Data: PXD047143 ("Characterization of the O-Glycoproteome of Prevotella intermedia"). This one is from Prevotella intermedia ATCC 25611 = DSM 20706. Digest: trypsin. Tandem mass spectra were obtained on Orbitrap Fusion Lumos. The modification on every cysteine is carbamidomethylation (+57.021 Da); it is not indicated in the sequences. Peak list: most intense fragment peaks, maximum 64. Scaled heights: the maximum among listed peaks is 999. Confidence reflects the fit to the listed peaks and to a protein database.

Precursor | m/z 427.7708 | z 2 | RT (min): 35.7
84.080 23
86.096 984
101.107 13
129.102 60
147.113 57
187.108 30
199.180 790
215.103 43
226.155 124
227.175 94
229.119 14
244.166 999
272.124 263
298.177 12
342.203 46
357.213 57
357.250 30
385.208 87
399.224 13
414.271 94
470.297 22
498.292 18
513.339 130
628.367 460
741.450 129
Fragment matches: immonium K-NH3 at 84.080 | immonium L/I at 86.096 | immonium K at 101.107 | y1-H2O at 129.102 | y1 at 147.113 | int DV-CO at 187.108 | a2 at 199.180 | int DV at 215.103 | y2-H2O at 226.155 | b2 at 227.175 | int ID at 229.119 | y2 at 244.166 | int DVG at 272.124 | b3 at 342.203 | y3 at 357.250 | int IDVG at 385.208 | y4 at 414.271 | a5 at 470.297 | b5 at 498.292 | y5 at 513.339 | y6 at 628.367 | y7 at 741.450
Top candidate: LIDVGLPK
Match probability: 99%
Mods: none | Formula: C40H71N9O11 | Calculated mass: 853.5273 Da | Mass error: -0.3 ppm | Matched intensity: 98% | Measured neutral mass: 853.527 Da | Stretches of unproven order: none